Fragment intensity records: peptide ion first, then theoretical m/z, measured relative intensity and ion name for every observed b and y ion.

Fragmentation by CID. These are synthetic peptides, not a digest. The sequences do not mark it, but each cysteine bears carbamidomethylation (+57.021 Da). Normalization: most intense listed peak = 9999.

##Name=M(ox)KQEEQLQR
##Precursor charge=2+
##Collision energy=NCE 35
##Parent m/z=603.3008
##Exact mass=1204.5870
|m/z|intensidad|asignación|
|---|---|---|
|175.119|1614|y1|
|276.138|4965|b2|
|303.178|1265|y2|
|404.196|2719|b3|
|416.262|4382|y3|
|452.216|1684|b7^2+|
|465.736|967|y7^2+|
|516.245|2571|b8^2+|
|544.320|3374|y4|
|662.281|1067|b5|
|673.363|4802|y5|
|790.340|1124|b6|
|802.405|7031|y6|
|903.424|3044|b7|
|930.464|9999|y7|
|1031.483|3689|b8|
|1058.559|749|y8|
END

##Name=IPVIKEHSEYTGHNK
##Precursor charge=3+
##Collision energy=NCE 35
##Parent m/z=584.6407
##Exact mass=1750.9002
|m/z|intensidad|asignación|
|---|---|---|
|199.611|59|y3^2+|
|211.144|629|b2|
|228.122|57|y4^2+|
|261.156|356|y2|
|276.199|76|b5^2+|
|278.646|21|y5^2+|
|310.213|587|b3|
|360.177|118|y6^2+|
|398.215|122|y3|
|409.250|305|b7^2+|
|423.297|339|b4|
|452.766|419|b8^2+|
|455.236|455|y4|
|468.215|1093|y8^2+|
|517.287|1987|b9^2+|
|551.392|399|b5|
|556.284|978|y5|
|598.819|529|b10^2+|
|601.265|580|y10^2+|
|649.343|469|b11^2+|
|665.313|1611|y11^2+|
|680.434|122|b6|
|719.347|1032|y6|
|721.855|3920|y12^2+|
|746.383|1739|b13^2+|
|771.389|9999|y13^2+|
|803.405|1365|b14^2+|
|817.493|389|b7|
|819.915|8291|y14^2+|
|848.390|500|y7|
|904.525|33|b8|
|935.422|529|y8|
|1033.568|23|b9|
|1072.481|144|y9|
|1201.523|100|y10|
|1442.702|17|y12|
END

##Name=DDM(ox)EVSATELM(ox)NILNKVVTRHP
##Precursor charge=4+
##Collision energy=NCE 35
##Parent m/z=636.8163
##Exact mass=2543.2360
|m/z|intensidad|asignación|
|---|---|---|
|205.119|46|y3^2+|
|231.061|823|b2|
|253.130|161|y2|
|305.177|68|y5^2+|
|317.523|103|y8^3+|
|355.217|266|y9^3+|
|378.097|1117|b3|
|409.231|341|y3|
|418.759|187|y7^2+|
|430.926|148|y11^3+|
|507.139|1411|b4|
|510.278|1745|y4|
|517.633|544|y13^3+|
|532.322|1189|y9^2+|
|588.864|2447|y10^2+|
|594.329|3071|y15^3+|
|606.208|2398|b5|
|609.347|4499|y5|
|618.008|3193|y16^3+|
|645.886|1006|y11^2+|
|647.019|3879|y17^3+|
|680.042|9999|y18^3+|
|693.240|353|b6|
|708.415|435|y6|
|719.403|2090|y12^2+|
|764.277|763|b7|
|764.712|763|b20^3+|
|775.945|2157|y13^2+|
|810.398|2302|b21^3+|
|810.410|2302|y21^3+|
|836.510|119|y7|
|840.467|2988|y14^2+|
|865.324|162|b8|
|890.991|2629|y15^2+|
|918.921|147|b16^2+|
|926.509|823|y16^2+|
|950.553|97|y8|
|968.456|34|b17^2+|
|970.025|1784|y17^2+|
|994.367|129|b9|
|1017.990|234|b18^2+|
|1068.514|56|b19^2+|
|1107.451|68|b10|
|1157.598|2230|y20^2+|
|1176.721|22|y10|
|1254.486|21|b11|
END

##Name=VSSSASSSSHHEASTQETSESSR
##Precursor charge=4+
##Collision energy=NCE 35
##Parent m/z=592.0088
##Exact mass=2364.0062
|m/z|intensidad|asignación|
|---|---|---|
|175.095|111|y3^2+|
|175.119|111|y1|
|187.108|485|b2|
|239.616|97|y4^2+|
|262.151|513|y2|
|274.140|286|b3|
|283.132|1274|y5^2+|
|333.656|1539|y6^2+|
|349.183|4702|y3|
|352.156|26|b11^3+|
|361.172|111|b4|
|395.171|14|b12^3+|
|398.178|417|y7^2+|
|432.209|463|b5|
|459.202|45|b10^2+|
|462.207|126|y8^2+|
|478.226|6533|y4|
|481.543|352|b15^3+|
|483.546|214|y13^3+|
|512.731|421|y9^2+|
|519.241|542|b6|
|527.731|390|b11^2+|
|556.247|1507|y10^2+|
|558.243|943|y15^3+|
|565.258|9999|y5|
|567.243|7646|b17^3+|
|600.926|1417|b18^3+|
|606.273|105|b7|
|616.265|234|y17^3+|
|627.771|400|b13^2+|
|645.275|236|y18^3+|
|656.287|48|y12^2+|
|666.305|3459|y6|
|671.287|281|b14^2+|
|672.951|532|b20^3+|
|693.305|463|b8|
|697.965|225|y20^3+|
|724.816|432|y13^2+|
|755.987|254|y22^3+|
|780.337|165|b9|
|785.840|5585|b16^2+|
|795.348|1886|y7|
|836.862|108|y15^2+|
|850.361|8378|b17^2+|
|900.885|3352|b18^2+|
|917.396|81|b10|
|923.406|38|y8|
|944.401|472|b19^2+|
|1002.928|27|y19^2+|
|1008.922|45|b20^2+|
|1046.444|16|y20^2+|
|1054.455|8|b11|
|1183.497|26|b12|
|1254.535|21|b13|
END

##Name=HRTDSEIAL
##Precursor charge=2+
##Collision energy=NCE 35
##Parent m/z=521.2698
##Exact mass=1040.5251
|m/z|intensidad|asignación|
|---|---|---|
|203.139|521|y2|
|255.625|17|b4^2+|
|294.167|120|b2|
|299.141|28|b5^2+|
|316.223|82|y3|
|363.662|925|b6^2+|
|395.215|17|b3|
|420.204|4980|b7^2+|
|445.266|20|y4|
|452.740|4|y8^2+|
|455.723|9999|b8^2+|
|510.242|238|b4|
|532.298|31|y5|
|597.274|54|b5|
|647.325|5|y6|
|726.317|994|b6|
|748.372|40|y7|
|839.401|1479|b7|
|904.473|34|y8|
|910.438|382|b8|
END

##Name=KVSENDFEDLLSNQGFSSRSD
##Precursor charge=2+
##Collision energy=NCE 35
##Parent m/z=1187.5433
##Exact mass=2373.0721
|m/z|intensidad|asignación|
|---|---|---|
|377.178|301|y3|
|444.245|552|b4|
|464.210|780|y4|
|542.736|109|y10^2+|
|551.242|1794|y5|
|558.288|378|b5|
|589.272|197|b10^2+|
|599.278|399|y11^2+|
|673.315|2026|b6|
|689.330|188|b12^2+|
|698.310|1110|y6|
|713.334|148|y13^2+|
|746.352|136|b13^2+|
|755.332|3230|y7|
|810.381|211|b14^2+|
|820.384|740|b7|
|851.389|238|y15^2+|
|883.390|1460|y8|
|912.426|295|b16^2+|
|949.426|1199|b8|
|997.433|3161|y9|
|999.458|679|b18^2+|
|1030.446|458|y18^2+|
|1064.453|5580|b9|
|1077.509|322|b19^2+|
|1084.465|9999|y10|
|1121.025|822|b20^2+|
|1123.496|2182|y20^2+|
|1177.537|601|b10|
|1197.549|3073|y11|
|1290.621|2563|b11|
|1310.634|7079|y12|
|1377.653|674|b12|
|1425.661|2444|y13|
|1491.696|397|b13|
|1554.703|1658|y14|
|1619.755|744|b14|
|1676.776|214|b15|
|1701.771|3398|y15|
|1816.798|1384|y16|
|1823.845|527|b16|
|1910.877|112|b17|
|1930.841|701|y17|
|1997.909|79|b18|
END

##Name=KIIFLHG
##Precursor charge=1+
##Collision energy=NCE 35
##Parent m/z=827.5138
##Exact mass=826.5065
|m/z|intensidad|asignación|
|---|---|---|
|242.186|41|b2|
|326.182|250|y3|
|355.270|231|b3|
|473.251|769|y4|
|502.339|810|b4|
|586.335|971|y5|
|615.423|6274|b5|
|699.419|704|y6|
|752.482|9999|b6|
END

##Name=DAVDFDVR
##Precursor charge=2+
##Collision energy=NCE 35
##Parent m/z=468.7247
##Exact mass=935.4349
|m/z|intensidad|asignación|
|---|---|---|
|175.119|252|y1|
|187.071|3479|b2|
|274.187|1260|y2|
|286.140|3244|b3|
|326.158|22|y5^2+|
|375.693|2702|y6^2+|
|389.214|1161|y3|
|401.167|1193|b4|
|411.211|123|y7^2+|
|536.283|2474|y4|
|548.235|592|b5|
|651.310|9999|y5|
|663.262|699|b6|
|750.378|5317|y6|
|762.330|291|b7|
|821.415|4|y7|
END

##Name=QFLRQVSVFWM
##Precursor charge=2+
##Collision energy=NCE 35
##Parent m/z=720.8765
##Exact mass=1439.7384
|m/z|intensidad|asignación|
|---|---|---|
|276.134|138|b2|
|336.138|2333|y2|
|337.193|501|b5^2+|
|389.218|219|b3|
|430.243|177|b7^2+|
|479.777|778|b8^2+|
|483.206|4270|y3|
|545.319|806|b4|
|553.311|2317|b9^2+|
|582.274|987|y4|
|583.313|565|y9^2+|
|646.351|8485|b10^2+|
|669.307|1769|y5|
|673.378|934|b5|
|768.375|464|y6|
|772.446|2612|b6|
|859.478|1045|b7|
|896.433|386|y7|
|958.547|9999|b8|
|1052.535|364|y8|
|1105.615|6352|b9|
|1165.619|270|y9|
|1291.695|168|b10|
|1312.687|25|y10|
END